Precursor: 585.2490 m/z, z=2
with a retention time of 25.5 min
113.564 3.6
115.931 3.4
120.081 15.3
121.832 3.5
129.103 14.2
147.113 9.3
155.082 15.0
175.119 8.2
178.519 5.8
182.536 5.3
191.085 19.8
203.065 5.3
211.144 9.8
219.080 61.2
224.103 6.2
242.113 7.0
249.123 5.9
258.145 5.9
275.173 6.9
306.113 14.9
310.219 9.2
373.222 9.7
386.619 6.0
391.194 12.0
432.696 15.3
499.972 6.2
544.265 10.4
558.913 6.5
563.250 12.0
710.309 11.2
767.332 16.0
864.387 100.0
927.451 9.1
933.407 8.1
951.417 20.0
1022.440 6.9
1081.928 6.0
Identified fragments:
ion	m/z
imm. F	120.08
b2-CH4SO	155.08
y1	175.12
a2	191.09
b2	219.08
b3-CH4SO	242.11
b3	306.11
y3	391.19
y8^2	432.70
y6	710.31
y7	767.33
y8	864.39
y9-H2O	933.41
y9	951.42
Peptide candidates: {"M[+15.9949]ASPGFGDESR": "confident"}
Molecular formula: C47H72N14O19S | Calculated mass: 1168.4819 Da | Error: +1.3 ppm | Intensity explained: 66% | Bond coverage: 6 of 10 | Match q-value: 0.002

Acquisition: Protease for the digest: trypsin. The experiment used Orbitrap Fusion Lumos as its mass spectrometer.